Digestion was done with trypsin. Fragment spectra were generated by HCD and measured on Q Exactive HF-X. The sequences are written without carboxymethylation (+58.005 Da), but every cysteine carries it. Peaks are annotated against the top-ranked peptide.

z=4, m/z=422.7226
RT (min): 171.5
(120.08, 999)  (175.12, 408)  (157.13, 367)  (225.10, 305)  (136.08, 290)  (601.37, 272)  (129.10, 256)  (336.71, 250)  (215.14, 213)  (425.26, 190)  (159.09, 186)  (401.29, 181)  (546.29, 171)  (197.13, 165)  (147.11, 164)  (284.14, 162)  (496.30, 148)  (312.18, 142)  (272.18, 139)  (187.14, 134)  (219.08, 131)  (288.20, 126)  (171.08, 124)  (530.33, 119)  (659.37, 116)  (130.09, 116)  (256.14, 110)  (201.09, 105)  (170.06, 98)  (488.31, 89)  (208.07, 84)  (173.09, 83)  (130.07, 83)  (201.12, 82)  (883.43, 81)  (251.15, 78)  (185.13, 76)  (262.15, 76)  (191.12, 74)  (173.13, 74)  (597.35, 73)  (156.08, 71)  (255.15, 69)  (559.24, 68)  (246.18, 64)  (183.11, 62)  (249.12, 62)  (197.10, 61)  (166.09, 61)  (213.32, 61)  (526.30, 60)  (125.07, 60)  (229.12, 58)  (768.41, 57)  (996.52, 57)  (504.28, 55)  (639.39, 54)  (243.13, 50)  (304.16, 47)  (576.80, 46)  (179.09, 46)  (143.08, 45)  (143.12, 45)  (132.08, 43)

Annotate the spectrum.
157.13 a2, 159.09 W immonium, 175.12 y1, 185.13 b2, 312.18 y2, 425.26 y3, 496.30 y4, 597.35 y5, 768.41 y7, 883.43 y8, 996.52 y9

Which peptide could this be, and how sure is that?
ALSHPWIDGNTALHR
Estimated probability: 0.99

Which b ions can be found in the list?
b2.